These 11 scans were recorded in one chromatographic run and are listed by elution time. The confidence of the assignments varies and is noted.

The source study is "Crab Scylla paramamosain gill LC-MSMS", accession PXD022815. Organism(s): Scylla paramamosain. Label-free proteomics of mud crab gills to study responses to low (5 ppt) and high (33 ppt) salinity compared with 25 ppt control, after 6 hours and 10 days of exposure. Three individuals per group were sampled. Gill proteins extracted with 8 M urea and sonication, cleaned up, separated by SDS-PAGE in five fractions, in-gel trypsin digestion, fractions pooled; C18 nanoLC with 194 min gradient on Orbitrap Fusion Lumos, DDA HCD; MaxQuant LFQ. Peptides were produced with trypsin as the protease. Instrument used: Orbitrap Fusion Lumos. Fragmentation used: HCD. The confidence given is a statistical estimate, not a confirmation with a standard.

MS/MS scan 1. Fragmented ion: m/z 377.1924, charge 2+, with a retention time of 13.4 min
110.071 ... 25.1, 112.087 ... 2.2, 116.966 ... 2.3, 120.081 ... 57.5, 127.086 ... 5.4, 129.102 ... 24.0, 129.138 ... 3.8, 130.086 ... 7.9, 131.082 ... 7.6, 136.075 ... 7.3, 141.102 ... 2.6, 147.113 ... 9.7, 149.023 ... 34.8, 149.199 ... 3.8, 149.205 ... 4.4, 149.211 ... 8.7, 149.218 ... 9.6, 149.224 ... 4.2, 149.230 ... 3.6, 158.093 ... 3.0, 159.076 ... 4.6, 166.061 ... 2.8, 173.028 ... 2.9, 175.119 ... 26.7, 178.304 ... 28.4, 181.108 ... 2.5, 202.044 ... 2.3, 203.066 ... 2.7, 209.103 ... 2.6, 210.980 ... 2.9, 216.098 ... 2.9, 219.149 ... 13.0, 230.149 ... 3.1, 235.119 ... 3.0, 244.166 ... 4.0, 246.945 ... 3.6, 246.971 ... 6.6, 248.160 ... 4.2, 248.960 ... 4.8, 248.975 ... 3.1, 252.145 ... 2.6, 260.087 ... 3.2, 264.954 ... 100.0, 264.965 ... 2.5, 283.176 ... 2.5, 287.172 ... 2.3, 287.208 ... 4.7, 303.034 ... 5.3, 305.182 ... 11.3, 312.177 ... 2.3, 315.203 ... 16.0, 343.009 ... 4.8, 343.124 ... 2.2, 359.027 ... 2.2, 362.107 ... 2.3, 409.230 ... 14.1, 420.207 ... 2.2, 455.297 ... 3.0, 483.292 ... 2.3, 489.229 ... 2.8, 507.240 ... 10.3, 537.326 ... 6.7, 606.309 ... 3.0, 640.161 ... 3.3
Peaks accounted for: {"147.113": "y1 +K", "248.160": "y2 +T", "305.182": "y3 +G", "420.207": "y4 +D", "507.240": "y5 +S", "606.309": "y6 +V", "129.102": "y1-H2O", "130.086": "y1-NH3", "230.149": "y2-H2O", "287.172": "y3-H2O", "489.229": "y5-H2O", "219.149": "a2", "260.087": "internal SDG", "120.081": "F immonium"}
Best candidate: FVSDGTK (very likely)
Modifications: none; Precursor mass error: -0.3 ppm; Stretches of unproven order: none

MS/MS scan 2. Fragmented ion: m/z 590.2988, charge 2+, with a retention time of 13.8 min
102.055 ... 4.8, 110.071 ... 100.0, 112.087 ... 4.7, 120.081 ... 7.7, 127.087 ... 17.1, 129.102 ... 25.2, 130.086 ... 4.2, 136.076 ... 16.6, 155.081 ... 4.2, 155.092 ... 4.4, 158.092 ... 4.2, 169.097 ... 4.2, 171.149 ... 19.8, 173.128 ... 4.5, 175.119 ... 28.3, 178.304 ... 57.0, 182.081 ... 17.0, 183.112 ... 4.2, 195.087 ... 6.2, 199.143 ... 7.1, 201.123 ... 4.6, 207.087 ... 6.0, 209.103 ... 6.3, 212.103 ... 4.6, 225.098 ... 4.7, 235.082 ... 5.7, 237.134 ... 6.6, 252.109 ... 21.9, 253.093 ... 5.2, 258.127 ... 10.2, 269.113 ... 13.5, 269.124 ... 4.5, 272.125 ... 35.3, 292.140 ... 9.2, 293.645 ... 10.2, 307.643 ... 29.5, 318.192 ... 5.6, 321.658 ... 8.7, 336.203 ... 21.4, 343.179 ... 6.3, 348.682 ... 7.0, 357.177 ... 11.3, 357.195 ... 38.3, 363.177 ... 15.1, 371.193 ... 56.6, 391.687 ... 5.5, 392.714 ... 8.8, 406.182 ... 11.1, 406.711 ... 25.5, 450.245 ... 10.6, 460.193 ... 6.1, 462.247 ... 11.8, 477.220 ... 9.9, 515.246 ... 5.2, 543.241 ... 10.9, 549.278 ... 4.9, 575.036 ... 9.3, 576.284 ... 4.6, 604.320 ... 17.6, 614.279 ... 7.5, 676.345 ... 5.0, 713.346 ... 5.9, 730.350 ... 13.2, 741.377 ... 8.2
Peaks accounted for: {"182.081": "y1 +Y", "269.113": "y2 +S", "730.350": "y7", "199.143": "b2 +VV", "336.203": "b3 +H", "450.245": "b4 +N", "604.320": "b6 +PG", "741.377": "b7 +H", "371.193": "b7 2+", "406.711": "b8 2+ +A", "318.192": "b3-H2O", "171.149": "a2", "269.124": "internal NPG", "292.140": "internal PGH", "363.177": "internal PGHA", "406.182": "internal HNPG", "462.247": "internal PGHAV", "549.278": "internal PGHAVS", "110.071": "H immonium", "136.076": "Y immonium"}
Best candidate: VVHNPGHAVSY (near certain)
Modifications: none; Precursor mass error: -0.2 ppm; Stretches of unproven order: P5-G6

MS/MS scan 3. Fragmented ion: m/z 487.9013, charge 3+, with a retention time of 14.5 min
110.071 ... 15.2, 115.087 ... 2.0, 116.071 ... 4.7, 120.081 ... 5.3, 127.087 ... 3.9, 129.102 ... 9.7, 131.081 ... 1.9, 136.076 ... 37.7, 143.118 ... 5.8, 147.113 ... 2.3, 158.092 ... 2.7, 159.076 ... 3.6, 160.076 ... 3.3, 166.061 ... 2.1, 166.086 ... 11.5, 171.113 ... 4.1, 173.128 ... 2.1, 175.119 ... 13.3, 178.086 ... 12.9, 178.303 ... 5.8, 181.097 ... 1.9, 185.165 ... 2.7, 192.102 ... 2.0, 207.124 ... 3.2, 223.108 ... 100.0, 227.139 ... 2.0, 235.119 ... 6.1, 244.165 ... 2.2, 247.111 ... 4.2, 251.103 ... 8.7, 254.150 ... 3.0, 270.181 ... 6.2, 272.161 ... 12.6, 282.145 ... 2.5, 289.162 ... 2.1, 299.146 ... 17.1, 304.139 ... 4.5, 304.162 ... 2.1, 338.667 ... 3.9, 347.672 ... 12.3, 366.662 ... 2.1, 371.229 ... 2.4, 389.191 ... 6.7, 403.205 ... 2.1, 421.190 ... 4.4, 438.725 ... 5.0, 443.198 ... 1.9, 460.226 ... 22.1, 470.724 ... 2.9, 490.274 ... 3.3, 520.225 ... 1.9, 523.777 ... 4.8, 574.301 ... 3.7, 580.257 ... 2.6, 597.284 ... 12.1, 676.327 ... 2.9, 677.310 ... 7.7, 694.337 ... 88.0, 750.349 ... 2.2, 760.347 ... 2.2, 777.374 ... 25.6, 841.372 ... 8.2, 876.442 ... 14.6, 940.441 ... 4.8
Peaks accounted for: {"175.119": "y1 +R", "289.162": "y2 +N", "403.205": "y3 +N", "460.226": "y4 +G", "597.284": "y5 +H", "299.146": "y5 2+", "694.337": "y6 +P", "347.672": "y6 2+", "841.372": "y7 +M[Oxidation]", "421.190": "y7 2+", "940.441": "y8 +V", "470.724": "y8 2+", "251.103": "b2 +SY", "158.092": "y1-NH3", "443.198": "y4-NH3", "580.257": "y5-NH3", "677.310": "y6-NH3", "777.374": "y7-CH4SO", "389.191": "y7-CH4SO 2+", "876.442": "y8-CH4SO", "438.725": "y8-CH4SO 2+", "750.349": "b7-H2O", "223.108": "a2", "131.081": "internal TG-CO", "143.118": "internal GI-CO", "159.076": "internal TG", "171.113": "internal GI", "207.124": "internal PH-CO", "235.119": "internal PH", "247.111": "internal VM[Oxidation]", "254.150": "internal TGI-H2O", "270.181": "internal GIV", "272.161": "internal TGI", "371.229": "internal TGIV", "520.225": "internal PHGNN", "110.071": "H immonium", "136.076": "Y immonium"}
Best candidate: SYTGIVM[Oxidation]PHGNNR (near certain)
Modifications: oxidation on M7; Precursor mass error: -0.7 ppm; Stretches of unproven order: S1-Y2, T3-I5

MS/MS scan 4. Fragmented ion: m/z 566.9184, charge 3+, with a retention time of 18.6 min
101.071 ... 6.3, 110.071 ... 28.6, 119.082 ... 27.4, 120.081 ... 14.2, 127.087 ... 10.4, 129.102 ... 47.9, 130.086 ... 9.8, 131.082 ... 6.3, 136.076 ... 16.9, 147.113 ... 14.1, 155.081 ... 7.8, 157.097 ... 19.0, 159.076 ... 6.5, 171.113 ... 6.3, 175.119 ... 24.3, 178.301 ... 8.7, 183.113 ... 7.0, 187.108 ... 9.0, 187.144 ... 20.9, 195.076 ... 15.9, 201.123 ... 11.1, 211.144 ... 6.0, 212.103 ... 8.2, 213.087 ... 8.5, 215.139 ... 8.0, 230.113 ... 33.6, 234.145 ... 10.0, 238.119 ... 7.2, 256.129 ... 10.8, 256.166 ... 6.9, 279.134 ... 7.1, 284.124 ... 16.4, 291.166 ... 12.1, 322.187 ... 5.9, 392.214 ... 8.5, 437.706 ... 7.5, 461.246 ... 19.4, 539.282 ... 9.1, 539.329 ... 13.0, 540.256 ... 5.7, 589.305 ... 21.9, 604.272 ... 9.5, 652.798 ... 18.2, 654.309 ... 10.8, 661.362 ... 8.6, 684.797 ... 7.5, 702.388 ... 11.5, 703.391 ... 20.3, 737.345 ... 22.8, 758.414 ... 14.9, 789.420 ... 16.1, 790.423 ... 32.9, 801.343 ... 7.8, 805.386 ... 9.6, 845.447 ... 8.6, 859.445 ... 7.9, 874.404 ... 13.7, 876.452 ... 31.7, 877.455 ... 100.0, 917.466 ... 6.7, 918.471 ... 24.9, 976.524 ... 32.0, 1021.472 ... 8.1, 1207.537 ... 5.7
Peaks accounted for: {"147.113": "y1 +K", "234.145": "y2 +S", "291.166": "y3 +G", "392.214": "y4 +T", "539.282": "y5 +F", "654.309": "y6 +D", "801.343": "y7 +M[Oxidation]", "684.797": "y12 2+", "230.113": "b2 +TQ", "129.102": "y1-H2O", "130.086": "y1-NH3", "737.345": "y7-CH4SO", "874.404": "y8-CH4SO", "1021.472": "y9-CH4SO", "1207.537": "y11-CH4SO", "652.798": "y12-CH4SO 2+", "212.103": "b2-H2O", "213.087": "b2-NH3", "101.071": "Q immonium", "110.071": "H immonium", "120.081": "F immonium"}
Best candidate: TQTPGEFHM[Oxidation]DFTGSK (near certain)
Modifications: oxidation on M9; Precursor mass error: -1.3 ppm; Stretches of unproven order: T1-Q2, P4-H8

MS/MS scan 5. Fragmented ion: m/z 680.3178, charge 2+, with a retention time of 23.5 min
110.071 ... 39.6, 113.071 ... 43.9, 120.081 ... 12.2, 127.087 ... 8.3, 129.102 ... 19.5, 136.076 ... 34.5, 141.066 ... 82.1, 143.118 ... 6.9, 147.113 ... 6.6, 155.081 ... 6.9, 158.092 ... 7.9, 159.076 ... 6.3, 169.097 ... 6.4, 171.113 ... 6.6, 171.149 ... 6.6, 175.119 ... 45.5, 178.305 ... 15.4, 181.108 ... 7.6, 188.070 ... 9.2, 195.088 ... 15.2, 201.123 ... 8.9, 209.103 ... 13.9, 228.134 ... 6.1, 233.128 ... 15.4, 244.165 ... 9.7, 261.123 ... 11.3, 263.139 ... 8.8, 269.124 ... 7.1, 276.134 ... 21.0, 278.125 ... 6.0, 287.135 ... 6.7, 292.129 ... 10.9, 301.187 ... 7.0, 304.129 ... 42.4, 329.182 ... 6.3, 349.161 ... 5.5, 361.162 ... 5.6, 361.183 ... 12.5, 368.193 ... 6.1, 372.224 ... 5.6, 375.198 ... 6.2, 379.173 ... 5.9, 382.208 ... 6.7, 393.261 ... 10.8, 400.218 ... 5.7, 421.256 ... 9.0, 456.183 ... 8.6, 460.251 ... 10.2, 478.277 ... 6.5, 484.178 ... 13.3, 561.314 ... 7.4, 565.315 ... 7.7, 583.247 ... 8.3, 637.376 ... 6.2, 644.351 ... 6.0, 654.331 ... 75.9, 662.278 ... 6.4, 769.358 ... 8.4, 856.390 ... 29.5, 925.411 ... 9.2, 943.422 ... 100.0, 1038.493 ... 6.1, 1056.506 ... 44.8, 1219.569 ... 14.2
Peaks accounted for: {"175.119": "y1 +R", "361.183": "y3 +GE", "460.251": "y4 +V", "654.331": "y6 +GH", "769.358": "y7 +D", "856.390": "y8 +S", "943.422": "y9 +S", "1056.506": "y10 +I", "1219.569": "y11 +Y", "141.066": "b1 +[Carbamyl]-P", "304.129": "b2 +Y", "158.092": "y1-NH3", "287.135": "y2-NH3", "925.411": "y9-H2O", "1038.493": "y10-H2O", "113.071": "a1", "276.134": "a2", "195.088": "internal GH", "201.123": "internal IS", "110.071": "H immonium", "136.076": "Y immonium"}
Best candidate: [Carbamyl]-PYISSDGHVGER (likely)

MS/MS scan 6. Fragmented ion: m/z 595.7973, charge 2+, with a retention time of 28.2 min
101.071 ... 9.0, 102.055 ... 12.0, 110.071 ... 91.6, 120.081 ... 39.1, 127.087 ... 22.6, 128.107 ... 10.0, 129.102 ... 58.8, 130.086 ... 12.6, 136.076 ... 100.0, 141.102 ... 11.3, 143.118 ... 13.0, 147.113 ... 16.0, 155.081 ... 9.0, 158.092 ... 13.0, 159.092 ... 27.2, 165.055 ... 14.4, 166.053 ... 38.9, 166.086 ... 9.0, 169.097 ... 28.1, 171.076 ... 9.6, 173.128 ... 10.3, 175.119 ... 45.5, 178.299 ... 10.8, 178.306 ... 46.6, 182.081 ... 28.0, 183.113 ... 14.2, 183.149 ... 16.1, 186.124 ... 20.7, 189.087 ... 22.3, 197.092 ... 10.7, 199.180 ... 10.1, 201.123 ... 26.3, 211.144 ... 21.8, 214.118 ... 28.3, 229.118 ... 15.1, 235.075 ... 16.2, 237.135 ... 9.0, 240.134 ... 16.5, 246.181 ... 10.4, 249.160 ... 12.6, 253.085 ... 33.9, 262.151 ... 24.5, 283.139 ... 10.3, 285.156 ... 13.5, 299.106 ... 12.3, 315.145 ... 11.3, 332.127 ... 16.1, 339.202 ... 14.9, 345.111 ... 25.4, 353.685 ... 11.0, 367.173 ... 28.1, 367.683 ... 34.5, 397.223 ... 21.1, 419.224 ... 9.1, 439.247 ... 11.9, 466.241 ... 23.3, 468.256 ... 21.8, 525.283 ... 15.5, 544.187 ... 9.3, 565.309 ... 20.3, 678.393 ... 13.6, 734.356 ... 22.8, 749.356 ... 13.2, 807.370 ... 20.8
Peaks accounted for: {"147.113": "y1 +K", "246.181": "y2 +V", "807.370": "y7", "214.118": "b2 +VN", "285.156": "b3 +A", "129.102": "y1-H2O", "130.086": "y1-NH3", "197.092": "b2-NH3", "186.124": "a2", "102.055": "E immonium"}
Best candidate: VNAVDDTTEVK (likely)

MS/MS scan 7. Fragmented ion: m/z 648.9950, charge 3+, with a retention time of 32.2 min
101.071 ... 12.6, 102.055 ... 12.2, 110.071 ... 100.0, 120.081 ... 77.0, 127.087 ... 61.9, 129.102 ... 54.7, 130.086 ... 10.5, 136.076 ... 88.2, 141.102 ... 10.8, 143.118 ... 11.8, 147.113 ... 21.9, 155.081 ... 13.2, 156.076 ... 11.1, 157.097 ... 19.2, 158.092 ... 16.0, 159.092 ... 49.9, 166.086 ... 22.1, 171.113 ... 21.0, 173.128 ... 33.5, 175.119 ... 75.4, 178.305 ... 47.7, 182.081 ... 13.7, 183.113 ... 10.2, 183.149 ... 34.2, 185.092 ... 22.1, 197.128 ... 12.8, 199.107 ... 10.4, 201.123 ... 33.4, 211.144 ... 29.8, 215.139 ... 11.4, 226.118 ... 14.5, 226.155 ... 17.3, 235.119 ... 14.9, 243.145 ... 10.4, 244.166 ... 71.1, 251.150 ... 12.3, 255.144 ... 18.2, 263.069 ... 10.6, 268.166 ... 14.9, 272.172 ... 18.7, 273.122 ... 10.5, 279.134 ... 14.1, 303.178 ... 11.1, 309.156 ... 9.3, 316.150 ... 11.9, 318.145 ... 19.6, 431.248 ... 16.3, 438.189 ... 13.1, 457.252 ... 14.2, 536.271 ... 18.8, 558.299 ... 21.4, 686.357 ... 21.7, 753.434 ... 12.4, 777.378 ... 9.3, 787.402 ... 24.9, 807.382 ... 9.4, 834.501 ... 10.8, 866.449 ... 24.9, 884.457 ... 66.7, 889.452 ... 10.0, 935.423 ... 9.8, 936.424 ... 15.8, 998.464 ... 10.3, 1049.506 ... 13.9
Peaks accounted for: {"175.119": "y1 +R", "272.172": "y2 +P", "457.252": "y4 +GQ", "558.299": "y5 +T", "686.357": "y6 +Q", "787.402": "y7 +T", "884.457": "y8 +P", "201.123": "b2 +LS", "316.150": "b3 +D", "158.092": "y1-NH3", "255.144": "y2-NH3", "866.449": "y8-H2O", "183.113": "b2-H2O", "173.128": "a2", "268.166": "internal AVP", "101.071": "Q immonium"}
Best candidate: LSDVIM[Oxidation]DTAVPTQTGQPR (near certain)
Modifications: oxidation on M6; Precursor mass error: +0.5 ppm; Stretches of unproven order: L1-S2, V4-V10, G15-Q16

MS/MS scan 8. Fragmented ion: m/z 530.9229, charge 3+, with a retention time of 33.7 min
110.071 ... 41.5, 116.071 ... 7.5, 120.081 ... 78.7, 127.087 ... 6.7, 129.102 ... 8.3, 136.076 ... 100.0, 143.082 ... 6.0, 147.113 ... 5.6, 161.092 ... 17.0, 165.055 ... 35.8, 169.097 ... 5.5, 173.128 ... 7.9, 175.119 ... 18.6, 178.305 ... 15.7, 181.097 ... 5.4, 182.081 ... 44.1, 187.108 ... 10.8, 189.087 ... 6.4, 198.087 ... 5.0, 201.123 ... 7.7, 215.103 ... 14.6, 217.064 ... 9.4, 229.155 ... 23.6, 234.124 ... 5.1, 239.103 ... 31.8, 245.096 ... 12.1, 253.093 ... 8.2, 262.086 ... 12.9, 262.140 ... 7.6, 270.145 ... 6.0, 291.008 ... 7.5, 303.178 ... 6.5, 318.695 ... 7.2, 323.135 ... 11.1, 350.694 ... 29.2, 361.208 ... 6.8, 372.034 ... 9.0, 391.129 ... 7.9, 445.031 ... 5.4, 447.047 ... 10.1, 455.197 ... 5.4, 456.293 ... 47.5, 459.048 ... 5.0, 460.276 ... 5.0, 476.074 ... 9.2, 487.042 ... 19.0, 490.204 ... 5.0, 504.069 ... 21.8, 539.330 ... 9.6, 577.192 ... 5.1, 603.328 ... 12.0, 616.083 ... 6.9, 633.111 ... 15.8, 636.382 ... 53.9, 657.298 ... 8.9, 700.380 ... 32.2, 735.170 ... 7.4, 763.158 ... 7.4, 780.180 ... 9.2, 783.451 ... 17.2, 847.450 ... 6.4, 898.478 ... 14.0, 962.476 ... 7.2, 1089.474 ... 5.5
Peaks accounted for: {"182.081": "y1 +Y", "490.204": "y4 +GHN", "1089.474": "y9", "189.087": "b2 +TS", "161.092": "a2", "110.071": "H immonium", "120.081": "F immonium", "136.076": "Y immonium"}
Best candidate: TSSLIHDSFLGHNY (long shot)

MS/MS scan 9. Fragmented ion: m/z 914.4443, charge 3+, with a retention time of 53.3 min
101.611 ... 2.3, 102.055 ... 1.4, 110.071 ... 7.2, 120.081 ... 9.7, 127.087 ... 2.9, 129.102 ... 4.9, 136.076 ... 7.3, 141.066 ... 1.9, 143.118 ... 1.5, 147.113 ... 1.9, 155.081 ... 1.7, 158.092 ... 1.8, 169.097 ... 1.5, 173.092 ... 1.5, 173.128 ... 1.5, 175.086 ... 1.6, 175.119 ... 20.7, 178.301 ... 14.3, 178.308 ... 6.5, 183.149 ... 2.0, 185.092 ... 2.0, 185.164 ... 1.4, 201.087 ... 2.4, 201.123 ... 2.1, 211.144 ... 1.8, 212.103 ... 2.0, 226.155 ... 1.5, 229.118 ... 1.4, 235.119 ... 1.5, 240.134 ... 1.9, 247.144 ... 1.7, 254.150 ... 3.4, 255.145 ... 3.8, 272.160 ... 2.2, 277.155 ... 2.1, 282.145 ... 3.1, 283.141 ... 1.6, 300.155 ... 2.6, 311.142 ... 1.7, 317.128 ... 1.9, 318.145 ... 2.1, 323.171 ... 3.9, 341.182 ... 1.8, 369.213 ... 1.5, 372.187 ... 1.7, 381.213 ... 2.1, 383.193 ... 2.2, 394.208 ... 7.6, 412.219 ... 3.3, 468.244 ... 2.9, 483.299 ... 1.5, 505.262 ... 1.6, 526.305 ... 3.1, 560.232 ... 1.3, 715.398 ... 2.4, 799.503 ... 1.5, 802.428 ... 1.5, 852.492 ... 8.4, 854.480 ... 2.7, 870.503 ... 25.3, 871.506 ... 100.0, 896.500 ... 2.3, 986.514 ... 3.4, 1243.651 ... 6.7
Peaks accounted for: {"147.113": "y1 +K", "505.262": "y5", "715.398": "y7 +PI", "802.428": "y8 +S", "986.514": "y10 +PS", "201.087": "b2 +EA", "300.155": "b3 +V", "129.102": "y1-H2O", "282.145": "b3-H2O", "102.055": "a1", "173.092": "a2", "272.160": "a3", "120.081": "F immonium", "136.076": "Y immonium"}
Best candidate: EAVEKPFAEDLDTFYPSSPIGDSVK (very likely)
Modifications: none; Precursor mass error: -0.3 ppm; Stretches of unproven order: E1-A2, E4-Y15, P16-S17, P19-I20, G21-V24

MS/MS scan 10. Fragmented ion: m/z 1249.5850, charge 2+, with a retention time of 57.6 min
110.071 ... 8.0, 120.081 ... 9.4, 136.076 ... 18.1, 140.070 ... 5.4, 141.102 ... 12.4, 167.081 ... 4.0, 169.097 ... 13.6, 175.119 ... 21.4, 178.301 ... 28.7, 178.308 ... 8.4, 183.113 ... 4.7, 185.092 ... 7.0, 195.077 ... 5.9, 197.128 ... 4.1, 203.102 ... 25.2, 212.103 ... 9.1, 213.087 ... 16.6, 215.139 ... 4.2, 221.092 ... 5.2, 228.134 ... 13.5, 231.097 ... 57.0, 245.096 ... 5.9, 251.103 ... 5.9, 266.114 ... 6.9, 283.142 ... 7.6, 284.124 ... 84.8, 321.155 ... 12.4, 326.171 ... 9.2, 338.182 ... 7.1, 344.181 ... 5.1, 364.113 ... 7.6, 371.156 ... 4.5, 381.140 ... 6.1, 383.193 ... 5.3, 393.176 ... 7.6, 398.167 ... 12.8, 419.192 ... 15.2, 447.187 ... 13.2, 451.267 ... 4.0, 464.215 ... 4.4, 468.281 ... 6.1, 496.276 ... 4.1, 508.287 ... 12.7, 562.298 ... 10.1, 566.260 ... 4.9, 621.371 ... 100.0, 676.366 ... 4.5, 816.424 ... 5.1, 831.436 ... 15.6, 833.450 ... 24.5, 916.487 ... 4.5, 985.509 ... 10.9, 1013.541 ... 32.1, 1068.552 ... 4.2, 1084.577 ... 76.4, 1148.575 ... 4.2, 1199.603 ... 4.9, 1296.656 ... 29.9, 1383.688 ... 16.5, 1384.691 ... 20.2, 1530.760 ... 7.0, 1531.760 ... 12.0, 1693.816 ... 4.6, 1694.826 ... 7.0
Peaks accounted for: {"175.119": "y1 +R", "338.182": "y2 +Y", "451.267": "y3 +L", "508.287": "y4 +G", "621.371": "y5 +L", "833.450": "y7 +PD", "1148.575": "y10 +APM[Oxidation]", "231.097": "b2 +TE", "344.181": "b3 +I", "321.155": "y2-NH3", "816.424": "y7-NH3", "916.487": "y8-CH4SO", "1013.541": "y9-CH4SO", "1084.577": "y10-CH4SO", "1199.603": "y11-CH4SO", "1296.656": "y12-CH4SO", "1383.688": "y13-CH4SO", "1530.760": "y14-CH4SO", "1693.816": "y15-CH4SO", "213.087": "b2-H2O", "326.171": "b3-H2O", "203.102": "a2", "283.142": "internal NPA", "284.124": "internal PAD", "371.156": "internal SPDA", "383.193": "internal PDLG", "398.167": "internal YFS", "447.187": "internal PADY", "496.276": "internal PDLGL", "120.081": "F immonium", "136.076": "Y immonium", "1384.691": "y13-CH4SO M+1", "1531.760": "y14-CH4SO M+1", "1694.826": "y15-CH4SO M+1"}
Best candidate: TEINPADYFSPDAPM[Oxidation]PDLGLYR (very likely)
Modifications: oxidation on M15; Precursor mass error: +3.3 ppm; Stretches of unproven order: T1-E2, N4-D12, A13-M15, P16-D17

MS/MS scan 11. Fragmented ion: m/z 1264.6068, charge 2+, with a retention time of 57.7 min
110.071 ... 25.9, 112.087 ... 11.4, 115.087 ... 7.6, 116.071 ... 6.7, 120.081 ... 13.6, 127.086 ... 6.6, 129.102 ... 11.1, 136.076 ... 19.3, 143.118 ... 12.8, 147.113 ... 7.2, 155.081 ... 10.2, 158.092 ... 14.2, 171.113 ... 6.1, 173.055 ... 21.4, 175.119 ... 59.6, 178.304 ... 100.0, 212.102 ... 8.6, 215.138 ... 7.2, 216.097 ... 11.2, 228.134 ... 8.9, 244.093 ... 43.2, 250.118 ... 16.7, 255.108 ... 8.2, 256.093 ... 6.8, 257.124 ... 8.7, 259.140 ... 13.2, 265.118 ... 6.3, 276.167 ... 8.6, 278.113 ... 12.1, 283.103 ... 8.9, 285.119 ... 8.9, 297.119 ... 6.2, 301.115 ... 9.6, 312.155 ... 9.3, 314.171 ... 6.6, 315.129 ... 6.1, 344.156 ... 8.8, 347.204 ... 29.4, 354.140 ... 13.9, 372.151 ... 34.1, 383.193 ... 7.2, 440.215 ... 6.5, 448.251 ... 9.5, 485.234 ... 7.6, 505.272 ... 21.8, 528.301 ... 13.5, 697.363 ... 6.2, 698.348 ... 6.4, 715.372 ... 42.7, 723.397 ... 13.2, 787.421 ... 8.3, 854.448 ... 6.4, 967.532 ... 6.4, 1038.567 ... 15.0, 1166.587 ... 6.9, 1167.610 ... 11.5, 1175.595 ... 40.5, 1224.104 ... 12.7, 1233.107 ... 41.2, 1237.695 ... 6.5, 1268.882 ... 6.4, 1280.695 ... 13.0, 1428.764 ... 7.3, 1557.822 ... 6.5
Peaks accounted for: {"175.119": "y1 +R", "276.167": "y2 +T", "347.204": "y3 +A", "448.251": "y4 +T", "173.055": "b2 +DG", "244.093": "b3 +A", "315.129": "b4 +A", "372.151": "b5 +G", "485.234": "b6 +I", "158.092": "y1-NH3", "259.140": "y2-NH3", "715.372": "y7-CH4SO", "297.119": "b4-H2O", "354.140": "b5-H2O", "216.097": "a3", "344.156": "a5", "257.124": "internal GAAG", "314.171": "internal LEA", "112.087": "R-NH3 immonium", "120.081": "F immonium", "136.076": "Y immonium"}
Best candidate: DGAAGINYEEFLEALRPSM[Oxidation]TATR (very likely)
Modifications: oxidation on M19; Precursor mass error: -0.9 ppm; Stretches of unproven order: D1-G2, N7-M19